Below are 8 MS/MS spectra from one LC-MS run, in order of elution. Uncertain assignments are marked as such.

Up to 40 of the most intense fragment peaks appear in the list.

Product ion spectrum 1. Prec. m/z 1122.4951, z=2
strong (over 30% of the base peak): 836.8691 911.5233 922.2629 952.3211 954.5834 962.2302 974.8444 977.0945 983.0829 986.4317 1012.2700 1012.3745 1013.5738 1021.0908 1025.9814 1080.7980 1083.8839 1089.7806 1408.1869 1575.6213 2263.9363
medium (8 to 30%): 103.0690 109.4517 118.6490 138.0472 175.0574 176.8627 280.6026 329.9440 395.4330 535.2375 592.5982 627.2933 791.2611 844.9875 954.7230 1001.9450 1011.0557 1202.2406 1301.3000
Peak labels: no ion series assigned
Candidate: no confident match

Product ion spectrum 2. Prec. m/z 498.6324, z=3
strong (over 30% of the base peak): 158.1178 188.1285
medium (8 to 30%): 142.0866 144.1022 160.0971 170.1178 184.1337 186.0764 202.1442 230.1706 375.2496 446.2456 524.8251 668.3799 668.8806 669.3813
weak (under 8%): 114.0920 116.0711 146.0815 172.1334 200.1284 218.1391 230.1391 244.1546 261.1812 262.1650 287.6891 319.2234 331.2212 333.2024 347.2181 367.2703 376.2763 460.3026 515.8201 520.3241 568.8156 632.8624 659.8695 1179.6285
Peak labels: 230.1706 -> cleaved tag | 331.2212 -> b1 | 367.2703 -> y2 2+ | 376.2763 -> y1 | 446.2456 -> b2 | 460.3026 -> y4 2+ | 515.8201 -> y5-H2O 2+ | 524.8251 -> y5 2+
Candidate: [TMT6plex]-TDEGEK[TMT6plex]K[TMT6plex] - good
Backbone bonds with an ion: 5 of 6

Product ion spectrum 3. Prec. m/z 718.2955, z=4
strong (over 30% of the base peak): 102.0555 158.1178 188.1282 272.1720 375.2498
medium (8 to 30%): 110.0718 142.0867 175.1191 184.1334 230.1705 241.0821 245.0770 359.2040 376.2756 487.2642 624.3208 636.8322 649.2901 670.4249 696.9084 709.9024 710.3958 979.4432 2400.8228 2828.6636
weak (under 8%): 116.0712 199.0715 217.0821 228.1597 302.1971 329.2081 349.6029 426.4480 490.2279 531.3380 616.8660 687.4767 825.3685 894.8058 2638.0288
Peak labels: no ion series assigned
Candidate: no peptide assigned

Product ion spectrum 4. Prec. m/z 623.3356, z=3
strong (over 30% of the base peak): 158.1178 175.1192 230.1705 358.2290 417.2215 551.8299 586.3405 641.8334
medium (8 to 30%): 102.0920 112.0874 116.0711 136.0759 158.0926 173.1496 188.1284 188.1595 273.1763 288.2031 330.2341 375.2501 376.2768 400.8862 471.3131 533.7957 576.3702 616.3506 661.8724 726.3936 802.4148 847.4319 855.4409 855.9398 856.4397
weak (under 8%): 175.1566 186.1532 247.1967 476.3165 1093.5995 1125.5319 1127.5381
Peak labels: 112.0874 -> imm R-NH3 | 136.0759 -> imm Y | 158.0926 -> y1-NH3 | 175.1192 -> y1 | 230.1705 -> cleaved tag | 330.2341 -> a1 | 358.2290 -> b1 | 417.2215 -> y4 | 471.3131 -> b2 | 533.7957 -> y7 2+ | 586.3405 -> b3 | 641.8334 -> y9 2+ | 661.8724 -> b7 2+ | 726.3936 -> b8 2+ | 802.4148 -> b5
Candidate: [TMT6plex]-QLDSEYK[TMT6plex]EGGQR - firm
Backbone bonds with an ion: 7 of 11

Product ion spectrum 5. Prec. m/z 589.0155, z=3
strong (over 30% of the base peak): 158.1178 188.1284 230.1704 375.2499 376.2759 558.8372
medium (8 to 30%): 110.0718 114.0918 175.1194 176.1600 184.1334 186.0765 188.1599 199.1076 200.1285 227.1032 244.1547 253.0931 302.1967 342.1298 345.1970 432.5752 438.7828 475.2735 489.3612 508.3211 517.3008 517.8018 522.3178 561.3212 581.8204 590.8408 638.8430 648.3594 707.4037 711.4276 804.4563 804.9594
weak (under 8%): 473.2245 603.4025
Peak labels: 230.1704 -> cleaved tag | 345.1970 -> b1 | 376.2759 -> y1 | 489.3612 -> y2 | 517.3008 -> b5 2+ | 517.8018 -> b5 2+ isotope | 581.8204 -> b6 2+ | 603.4025 -> y3 | 638.8430 -> b7 2+
Candidate: [TMT6plex]-DK[TMT6plex]TTEENIK[TMT6plex] - firm
Backbone bonds with an ion: 5 of 8

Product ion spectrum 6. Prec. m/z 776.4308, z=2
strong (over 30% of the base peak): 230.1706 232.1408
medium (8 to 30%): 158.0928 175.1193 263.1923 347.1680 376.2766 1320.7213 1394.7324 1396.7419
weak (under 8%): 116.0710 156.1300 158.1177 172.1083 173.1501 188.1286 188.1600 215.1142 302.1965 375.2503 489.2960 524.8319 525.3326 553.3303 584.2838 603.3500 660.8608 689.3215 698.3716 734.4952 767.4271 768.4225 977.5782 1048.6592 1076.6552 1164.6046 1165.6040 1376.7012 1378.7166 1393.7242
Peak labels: 158.0928 -> y1-NH3 | 175.1193 -> y1 | 215.1142 -> y2-NH3 | 230.1706 -> cleaved tag | 232.1408 -> y2 | 347.1680 -> y3 | 489.2960 -> b4 2+ | 603.3500 -> b6 2+ | 660.8608 -> b7 2+ | 689.3215 -> y6 | 734.4952 -> b2 | 767.4271 -> precursor-H2O 2+ | 977.5782 -> b4 | 1048.6592 -> a5 | 1076.6552 -> b5 | 1320.7213 -> b7
Candidate: [TMT6plex]-FK[TMT6plex]ENVEDGR - firm
Backbone bonds with an ion: 7 of 8

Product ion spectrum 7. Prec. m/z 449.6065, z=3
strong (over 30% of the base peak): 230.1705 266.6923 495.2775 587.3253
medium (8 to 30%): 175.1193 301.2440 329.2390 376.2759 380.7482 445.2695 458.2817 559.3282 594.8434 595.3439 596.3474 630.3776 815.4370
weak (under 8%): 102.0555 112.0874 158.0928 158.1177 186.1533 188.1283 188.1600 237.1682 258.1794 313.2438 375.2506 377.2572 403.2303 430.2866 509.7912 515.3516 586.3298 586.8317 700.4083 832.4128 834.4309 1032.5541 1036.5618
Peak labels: 102.0555 -> imm E | 112.0874 -> imm R-NH3 | 230.1705 -> cleaved tag | 258.1794 -> y2-NH3 2+ | 266.6923 -> y2 2+ | 301.2440 -> a1 | 329.2390 -> b1 | 376.2759 -> y1 | 380.7482 -> y4 2+ | 430.2866 -> a2 | 445.2695 -> y5 2+ | 458.2817 -> b2 | 509.7912 -> y6 2+ | 515.3516 -> y2-NH3 | 559.3282 -> a3 | 587.3253 -> b3 | 630.3776 -> y3-NH3 | 700.4083 -> b4 | 815.4370 -> b5
Candidate: [TMT6plex]-VEELDRK[TMT6plex] - firm
Backbone bonds with an ion: 6 of 6

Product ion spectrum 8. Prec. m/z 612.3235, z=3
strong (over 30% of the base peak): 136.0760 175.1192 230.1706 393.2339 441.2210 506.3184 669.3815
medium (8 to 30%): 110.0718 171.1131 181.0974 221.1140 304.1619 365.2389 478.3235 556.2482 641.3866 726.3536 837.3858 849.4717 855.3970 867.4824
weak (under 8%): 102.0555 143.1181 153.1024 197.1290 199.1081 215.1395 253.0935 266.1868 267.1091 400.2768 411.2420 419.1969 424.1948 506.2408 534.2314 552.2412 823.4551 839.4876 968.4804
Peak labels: 102.0555 -> imm E | 110.0718 -> imm H | 136.0760 -> imm Y | 143.1181 -> internal GL-CO | 171.1131 -> internal GL | 175.1192 -> y1 | 181.0974 -> internal PT-H2O | 197.1290 -> internal TI-H2O | 199.1081 -> internal PT | 215.1395 -> internal TI | 221.1140 -> y3 2+ | 230.1706 -> cleaved tag | 253.0935 -> internal DH | 267.1091 -> internal HE | 304.1619 -> y2 | 365.2389 -> a1 | 393.2339 -> b1 | 419.1969 -> y7-H2O 2+ | 424.1948 -> y3-NH3 | 441.2210 -> y3 | 478.3235 -> a2 | 506.3184 -> b2 | 556.2482 -> y4 | 641.3866 -> a3 | 669.3815 -> b3 | 726.3536 -> y6 | 837.3858 -> y7-H2O | 839.4876 -> a5 | 849.4717 -> b5-H2O | 855.3970 -> y7 | 867.4824 -> b5 | 968.4804 -> y8
Candidate: [TMT6plex]-YIYPTIEGLDHER - firm
Backbone bonds with an ion: 10 of 12

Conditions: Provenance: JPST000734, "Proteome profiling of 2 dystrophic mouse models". The sample comes from Mus musculus. Conditions of this sample: strain: C57BL/6 background; material: tibialis anterior muscle; health: mixed: healthy and Duchenne muscular dystrophy models; time: 16 weeks of age; multiplexed genotypes: wild type, mdx, mdx52 (3 mice each); fraction: IEF fraction 61. enzyme=trypsin. MS instrument: Q Exactive | fragmentation: HCD.